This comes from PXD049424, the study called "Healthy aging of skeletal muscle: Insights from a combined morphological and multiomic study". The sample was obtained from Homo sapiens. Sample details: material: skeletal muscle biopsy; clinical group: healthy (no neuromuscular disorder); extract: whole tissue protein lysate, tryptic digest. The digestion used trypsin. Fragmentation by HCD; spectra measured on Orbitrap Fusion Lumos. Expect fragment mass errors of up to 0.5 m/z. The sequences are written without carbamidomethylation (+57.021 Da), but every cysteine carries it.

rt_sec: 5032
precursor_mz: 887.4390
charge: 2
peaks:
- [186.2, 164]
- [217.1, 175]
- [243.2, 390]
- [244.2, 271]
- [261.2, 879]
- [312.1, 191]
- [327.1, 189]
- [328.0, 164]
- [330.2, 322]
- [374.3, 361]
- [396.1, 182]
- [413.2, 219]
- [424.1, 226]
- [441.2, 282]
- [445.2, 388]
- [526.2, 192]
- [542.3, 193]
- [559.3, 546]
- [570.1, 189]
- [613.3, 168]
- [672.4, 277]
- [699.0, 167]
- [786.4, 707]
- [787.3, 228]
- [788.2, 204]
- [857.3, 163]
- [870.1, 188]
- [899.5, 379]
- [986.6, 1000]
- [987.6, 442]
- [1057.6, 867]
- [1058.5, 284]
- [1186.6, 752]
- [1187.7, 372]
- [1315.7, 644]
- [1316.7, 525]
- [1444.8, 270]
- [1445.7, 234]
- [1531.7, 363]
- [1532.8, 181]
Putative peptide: GGQSEEEASINLNAINK - very high
Elemental formula: C72H120N22O30
Mass error: +5.3 ppm
Backbone bonds with an ion: 13 of 16
Protein match: Fructose-bisphosphate aldolase A (ALDOA, P04075)
Protein positions: 273-289
Species: Homo sapiens
Peptide ends: one end was not made by the enzyme
Matched peaks:
mz,ion
243.2,b3 or y2-18
261.2,y2
312.1,b4-18
330.2,b4
374.3,y3
441.2,b5-18
445.2,y4
542.3,y5-17
559.3,y5
570.1,b6-18
672.4,y6
786.4,y7
787.3,y7 M+1
857.3,b9-18
899.5,y8
986.6,y9
987.6,y9 M+1
1057.6,y10
1058.5,y10 M+1
1186.6,y11
1187.7,y11 M+1
1315.7,y12
1316.7,y12 M+1
1444.8,y13
1445.7,y13 M+1
1531.7,y14
1532.8,y14 M+1